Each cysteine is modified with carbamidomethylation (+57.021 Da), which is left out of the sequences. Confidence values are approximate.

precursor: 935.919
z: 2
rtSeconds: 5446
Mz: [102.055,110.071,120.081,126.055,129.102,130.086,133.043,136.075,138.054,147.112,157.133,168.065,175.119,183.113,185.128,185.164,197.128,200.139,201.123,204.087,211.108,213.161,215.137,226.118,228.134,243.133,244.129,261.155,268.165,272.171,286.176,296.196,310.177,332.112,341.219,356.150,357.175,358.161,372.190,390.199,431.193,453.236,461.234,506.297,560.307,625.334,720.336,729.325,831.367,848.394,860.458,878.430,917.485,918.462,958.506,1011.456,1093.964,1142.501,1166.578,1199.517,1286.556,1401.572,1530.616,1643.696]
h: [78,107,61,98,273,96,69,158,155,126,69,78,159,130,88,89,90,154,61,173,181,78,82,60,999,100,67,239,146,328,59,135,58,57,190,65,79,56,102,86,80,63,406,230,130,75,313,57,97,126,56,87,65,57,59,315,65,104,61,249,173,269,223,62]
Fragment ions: imm(E) = 102.055, y1-H2O = 129.102, y1-NH3 = 130.086, imm(C(cam)) = 133.043, imm(Y) = 136.075, y1 = 147.112, a2 = 200.139, b2-NH3 = 211.108, internal LE-CO = 215.137, b2 = 228.134, internal LE = 243.133, y2-NH3 = 244.129, y2 = 261.155, internal EDS = 332.112, b3 = 341.219, internal NLE = 357.175, internal LED = 358.161, y3-H2O = 372.190, y3 = 390.199, b4-NH3 = 453.236, y4 = 461.234, y5 = 560.307, y6 = 720.336, y7-NH3 = 831.367, y7 = 848.394, y8 = 1011.456, y9 = 1142.501, y10 = 1199.517, y11 = 1286.556, y12 = 1401.572, y13 = 1530.616, y14 = 1643.696
Best hit: LNLEDSGMYQCVAENK 99%
PTMs: only the fixed ones | Chemical formula: C77H123N21O29S2 | Calculated mass: 1869.8237 Da | Intensity explained: 64% | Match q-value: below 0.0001 | From protein: Contactin-2 (Cntn2, Q61330) | Protein's organism: Mus musculus

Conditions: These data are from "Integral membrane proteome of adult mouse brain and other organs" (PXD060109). The specimen is from Mus musculus. Proteins were subjected to digestion with trypsin.